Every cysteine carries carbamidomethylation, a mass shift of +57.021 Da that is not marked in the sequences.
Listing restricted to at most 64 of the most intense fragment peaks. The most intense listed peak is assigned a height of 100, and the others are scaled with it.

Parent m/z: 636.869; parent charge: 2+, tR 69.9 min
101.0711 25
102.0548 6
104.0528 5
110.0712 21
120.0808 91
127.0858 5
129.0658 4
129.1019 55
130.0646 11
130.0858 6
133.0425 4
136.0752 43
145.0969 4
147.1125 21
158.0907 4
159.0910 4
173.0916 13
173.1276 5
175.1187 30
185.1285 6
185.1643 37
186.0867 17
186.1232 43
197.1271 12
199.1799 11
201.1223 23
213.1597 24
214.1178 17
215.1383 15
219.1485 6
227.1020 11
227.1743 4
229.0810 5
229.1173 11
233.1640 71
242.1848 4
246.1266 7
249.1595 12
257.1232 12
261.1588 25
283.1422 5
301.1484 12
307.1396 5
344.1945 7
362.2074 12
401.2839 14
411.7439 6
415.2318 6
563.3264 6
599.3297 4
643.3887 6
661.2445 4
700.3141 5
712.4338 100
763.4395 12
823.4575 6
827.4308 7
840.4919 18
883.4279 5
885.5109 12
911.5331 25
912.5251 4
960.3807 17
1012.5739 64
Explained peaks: 175.1187 = y1 +R, 401.2839 = y3 +LL, 712.4338 = y6 +PVD, 840.4919 = y7 +Q, 911.5331 = y8 +A, 1012.5739 = y9 +T, 563.3264 = y10^2 +I, 261.1588 = b2 +FI, 362.2074 = b3 +T, 158.0907 = y1-NH3, 823.4575 = y7-NH3, 411.7439 = y7-H2O^2, 344.1945 = b3-H2O, 415.2318 = b4-H2O, 233.1640 = a2, 145.0969 = internal TA-CO, 173.0916 = internal TA, 197.1271 = internal PV, 199.1799 = internal LL-CO, 201.1223 = internal DL-CO, 215.1383 = internal IT, 227.1743 = internal LL, 229.1173 = internal DL, 283.1422 = internal TAQ-H2O, 301.1484 = internal TAQ, 101.0711 = Imm-Q, 120.0808 = Imm-F
Putative IDs:
1) FITAQPVDLLR, 50%
2) FITAQPVDLIR, 50%
The I/L forms fit the peaks equally well.
Observed mass: 1271.723 Da

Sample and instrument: The sample material stems from Nasonia vitripennis. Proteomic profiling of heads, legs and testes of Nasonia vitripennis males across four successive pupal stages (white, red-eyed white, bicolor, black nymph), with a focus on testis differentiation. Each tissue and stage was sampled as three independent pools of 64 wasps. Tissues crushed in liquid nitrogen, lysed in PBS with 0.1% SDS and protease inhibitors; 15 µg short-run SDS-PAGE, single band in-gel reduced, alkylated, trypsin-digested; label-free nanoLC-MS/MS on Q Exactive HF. Protease: trypsin. Instrument: Q Exactive HF.